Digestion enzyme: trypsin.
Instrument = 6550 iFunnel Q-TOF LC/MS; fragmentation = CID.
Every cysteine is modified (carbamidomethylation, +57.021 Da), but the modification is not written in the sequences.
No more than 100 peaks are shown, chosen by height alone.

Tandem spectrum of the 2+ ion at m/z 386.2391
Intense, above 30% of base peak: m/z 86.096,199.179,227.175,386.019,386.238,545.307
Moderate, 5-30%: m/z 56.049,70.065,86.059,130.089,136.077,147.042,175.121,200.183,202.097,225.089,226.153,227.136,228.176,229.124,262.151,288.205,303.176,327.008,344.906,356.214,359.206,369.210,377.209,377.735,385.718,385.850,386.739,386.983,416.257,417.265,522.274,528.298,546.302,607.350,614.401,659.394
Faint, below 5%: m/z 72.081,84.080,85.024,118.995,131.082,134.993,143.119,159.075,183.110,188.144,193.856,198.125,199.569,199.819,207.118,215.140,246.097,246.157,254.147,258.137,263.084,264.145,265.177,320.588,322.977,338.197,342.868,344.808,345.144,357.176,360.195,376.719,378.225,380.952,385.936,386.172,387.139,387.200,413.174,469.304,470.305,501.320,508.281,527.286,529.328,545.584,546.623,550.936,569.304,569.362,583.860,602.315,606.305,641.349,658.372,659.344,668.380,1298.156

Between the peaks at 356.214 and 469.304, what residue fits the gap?
The separation is 113.090, consistent with leucine or isoleucine (L/I) at residue mass 113.084.

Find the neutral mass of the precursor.
Result 770.464 Da; calc: (m/z − 1.00728) × 2.

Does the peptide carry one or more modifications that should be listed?
No.

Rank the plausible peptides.
LIEIGAR
Estimated probability: 0.95

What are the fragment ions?
mz,ion
199.179,a2
545.307,y5
386.238,precursor^2+
86.096,Imm-L/I
227.175,b2
416.257,y4
386.739,precursor^2+ isotope
303.176,y3
200.183,a2 isotope
356.214,b3
175.121,y1
377.735,precursor-NH3^2+
228.176,b2 isotope
469.304,b4
264.145,y5-H2O^2+
246.157,y2
527.286,y5-H2O

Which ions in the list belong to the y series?
y1, y2, y3, y4 and y5.